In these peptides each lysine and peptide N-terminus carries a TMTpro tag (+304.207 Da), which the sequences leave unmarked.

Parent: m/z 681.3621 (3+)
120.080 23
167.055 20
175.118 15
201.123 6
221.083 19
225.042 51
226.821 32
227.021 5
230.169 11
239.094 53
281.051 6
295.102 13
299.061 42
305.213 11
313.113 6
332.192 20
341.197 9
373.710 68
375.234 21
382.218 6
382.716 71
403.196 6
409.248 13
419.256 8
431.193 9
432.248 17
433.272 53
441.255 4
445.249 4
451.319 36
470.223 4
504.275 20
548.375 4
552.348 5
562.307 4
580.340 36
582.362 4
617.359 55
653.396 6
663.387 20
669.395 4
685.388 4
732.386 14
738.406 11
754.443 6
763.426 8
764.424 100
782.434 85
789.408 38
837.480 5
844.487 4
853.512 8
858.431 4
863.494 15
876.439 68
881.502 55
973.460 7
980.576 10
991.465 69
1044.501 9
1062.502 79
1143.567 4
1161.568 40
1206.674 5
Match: QFTTVVADSGDIESIR
Certainty: 99%
Modified residues: only the fixed ones; Monoisotopic mass: 2041.0652 Da; Error: -0.4 ppm; Matched intensity: 59%; Bond coverage: 13 of 15; Neutral mass: 2041.064 Da; Order not shown by the fragments: S14-I15
What each peak is: F immonium 120.080; y1 175.118; internal TV 201.123; tag ion 305.213; y3 375.234; b1 433.272; y4 504.275; a2 552.348; b2 580.340; y5 617.359; a3 653.396; y6 732.386; a4 754.443; b4-H2O 764.424; b4 782.434; y7 789.408; a5 853.512; y8-H2O 858.431; b5-H2O 863.494; y8 876.439; b5 881.502; y9-H2O 973.460; b6 980.576; y9 991.465; y10-H2O 1044.501; y10 1062.502; y11-H2O 1143.567; y11 1161.568

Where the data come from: Protease for the digest: trypsin. The instrument used was Orbitrap Fusion Lumos.